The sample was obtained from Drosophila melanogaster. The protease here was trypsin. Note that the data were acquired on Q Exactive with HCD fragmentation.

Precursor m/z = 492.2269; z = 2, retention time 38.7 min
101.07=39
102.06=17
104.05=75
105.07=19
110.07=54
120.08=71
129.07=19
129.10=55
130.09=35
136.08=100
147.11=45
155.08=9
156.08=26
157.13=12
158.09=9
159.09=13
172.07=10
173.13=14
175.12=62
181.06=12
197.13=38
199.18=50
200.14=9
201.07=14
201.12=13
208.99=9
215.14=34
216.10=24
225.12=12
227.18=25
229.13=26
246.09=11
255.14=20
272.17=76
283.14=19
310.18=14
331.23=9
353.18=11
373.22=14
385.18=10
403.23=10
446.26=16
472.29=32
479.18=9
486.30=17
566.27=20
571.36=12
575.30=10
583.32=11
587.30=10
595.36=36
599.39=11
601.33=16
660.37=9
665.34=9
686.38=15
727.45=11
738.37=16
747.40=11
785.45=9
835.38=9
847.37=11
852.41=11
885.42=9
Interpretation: MNYEDAIK [almost certain, 99%]
Chemical formula: C42H66N10O15S
Error: -3.8 ppm
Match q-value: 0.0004
Measured neutral mass: 982.439 Da
Residues the ladder does not order: A6-I7
Ion assignments:
immonium E: 102.06
immonium M: 104.05
y1-H2O: 129.10
y1-NH3: 130.09
immonium Y: 136.08
y1: 147.11
b2: 246.09
y3: 331.23
y4: 446.26
YEDA internal: 479.18
y5: 575.30
y6: 738.37
y7-NH3: 835.38
y7: 852.41